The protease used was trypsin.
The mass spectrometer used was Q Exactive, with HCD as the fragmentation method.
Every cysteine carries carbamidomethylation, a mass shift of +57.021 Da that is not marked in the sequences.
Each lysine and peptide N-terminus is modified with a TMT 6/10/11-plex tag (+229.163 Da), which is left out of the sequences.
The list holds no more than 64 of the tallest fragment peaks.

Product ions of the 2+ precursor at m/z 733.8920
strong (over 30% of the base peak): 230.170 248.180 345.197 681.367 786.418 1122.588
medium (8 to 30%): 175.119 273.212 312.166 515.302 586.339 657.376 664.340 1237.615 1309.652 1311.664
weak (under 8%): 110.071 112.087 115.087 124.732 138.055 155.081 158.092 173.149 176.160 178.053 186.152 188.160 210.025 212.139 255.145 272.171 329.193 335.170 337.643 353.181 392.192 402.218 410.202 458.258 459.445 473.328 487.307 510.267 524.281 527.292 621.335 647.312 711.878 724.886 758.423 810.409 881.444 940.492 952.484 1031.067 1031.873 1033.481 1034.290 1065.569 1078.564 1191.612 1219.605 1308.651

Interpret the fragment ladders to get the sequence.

Precursor record: m/z 733.8920 | charge 2+ | neutral mass 1465.769 Da.

In the y series, reading runs from the C-terminus and begins at water plus a proton (19.018):
y1 175.119: +156.101 = R
y2 272.171: +97.052 = P
y3 329.193: +57.022 = G
y5 527.292: +198.099 = a gap that could be P + T
y7 681.367: +154.075 = a gap that could be G + P
y8 810.409: +129.042 = E
y9 881.444: +71.035 = A
y10 952.484: +71.040 = A
y11 1065.569: +113.085 = L/I
y12 1122.588: +57.019 = G
Last y ion to MH+: 344.19 = tentatively D, after taking off the terminal +229.16

b ladder (N-terminus first), start = proton (1.007):
b1 345.197: +344.190 = tentatively D, after taking off the terminal +229.16
b2 402.218: +57.021 = G
b3 515.302: +113.084 = L/I
b4 586.339: +71.037 = A
b5 657.376: +71.037 = A
b6 786.418: +129.042 = E
b8 940.492: +154.074 = a gap that could be G + P

Reading, N- to C-terminus: [344.190]GLAAE[154.074][198.099]GPR (unresolved stretches are given as masses). Any L could be I.

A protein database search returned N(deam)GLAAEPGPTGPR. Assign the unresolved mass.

(tmt)-N(deam) accounts for the 344.190 gap (calc. 344.190).
PG accounts for the 154.074 gap (calc. 154.074).
PT accounts for the 198.099 gap (calc. 198.100).
Calculated mass 1465.773 Da; observed 1465.769 Da.

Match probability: 0.99
What each peak is:
ion	m/z
b1	345.197
y12	1122.588
y7	681.367
tag ion	230.170
b6	786.418
b5	657.376
b4	586.339
y7-NH3	664.340
y3-NH3	312.166
y1	175.119
b3	515.302
y2-NH3	255.145
internal-PG	155.081
a6	758.423
a3	487.307
b2	402.218
b8	940.492
y9	881.444
y10	952.484
y3	329.193
imm R-NH3	112.087
y5-NH3	510.267
y2	272.171
y11-H2O 2+	524.281
y1-NH3	158.092
internal-PGPTG	410.202
parent-H2O 2+	724.886
y11	1065.569
y8	810.409
internal-PGPT	353.181
y5	527.292